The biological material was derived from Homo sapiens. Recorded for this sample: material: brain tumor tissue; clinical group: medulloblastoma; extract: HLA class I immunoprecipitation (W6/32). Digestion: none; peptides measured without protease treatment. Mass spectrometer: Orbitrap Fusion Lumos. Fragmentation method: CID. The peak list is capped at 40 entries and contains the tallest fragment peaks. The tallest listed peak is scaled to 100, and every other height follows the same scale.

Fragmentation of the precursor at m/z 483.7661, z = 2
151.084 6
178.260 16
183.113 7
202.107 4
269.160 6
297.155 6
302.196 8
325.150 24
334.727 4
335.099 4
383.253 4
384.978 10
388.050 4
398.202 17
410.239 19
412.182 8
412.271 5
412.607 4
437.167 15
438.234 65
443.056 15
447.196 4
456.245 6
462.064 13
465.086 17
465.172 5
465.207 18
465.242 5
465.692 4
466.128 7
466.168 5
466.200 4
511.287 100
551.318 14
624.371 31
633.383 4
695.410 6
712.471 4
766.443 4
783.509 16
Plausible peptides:
#1 EAAAILEHL 0.95
#2 EAAALLLEH 0.05
Chemical formula: C43H71N11O14 | Calculated mass: 965.5182 Da | Matched intensity: 56% | Taxon: Homo sapiens
Fragment assignments (best match): 269.160 (y2) | 325.150 (b4-H2O) | 398.202 (y3) | 410.239 (y8-H2O++) | 438.234 (b5-H2O) | 456.245 (b5) | 511.287 (y4) | 551.318 (b6-H2O) | 624.371 (y5) | 695.410 (y6) | 766.443 (y7)